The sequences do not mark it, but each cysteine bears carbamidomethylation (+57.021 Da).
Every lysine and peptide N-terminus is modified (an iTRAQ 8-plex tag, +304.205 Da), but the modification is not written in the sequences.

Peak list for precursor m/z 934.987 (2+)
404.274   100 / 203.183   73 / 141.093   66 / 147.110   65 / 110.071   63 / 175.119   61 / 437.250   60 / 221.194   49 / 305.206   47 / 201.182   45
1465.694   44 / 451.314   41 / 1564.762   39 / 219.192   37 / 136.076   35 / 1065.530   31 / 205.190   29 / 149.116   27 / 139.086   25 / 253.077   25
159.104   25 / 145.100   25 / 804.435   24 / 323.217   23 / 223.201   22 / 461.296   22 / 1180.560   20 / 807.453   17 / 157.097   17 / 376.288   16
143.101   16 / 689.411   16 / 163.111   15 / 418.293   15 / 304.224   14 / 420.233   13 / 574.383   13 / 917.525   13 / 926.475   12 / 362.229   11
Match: VGLNDLDQGSEYVR 45%; alternatively VGLDNLDQGSEYVR 10%; alternatively none of these 45%
The peaks leave doubt about the order of one residue pair.
Neutral mass: 1867.959 Da
Peak identities, taking the likeliest candidate: 175.119 [y1], 437.250 [y3], 1465.694 [y13], 404.274 [b1], 461.296 [b2], 574.383 [b3], 376.288 [a1], 926.475 [p-NH3 2+], 136.076 [immonium Y]

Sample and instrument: Taxonomy: Penaeus vannamei. Sample details: material: hepatopancreas; treatment: white spot syndrome virus infection; time: 12 h post infection. Proteins were digested with trypsin. Data acquired on Q Exactive HF.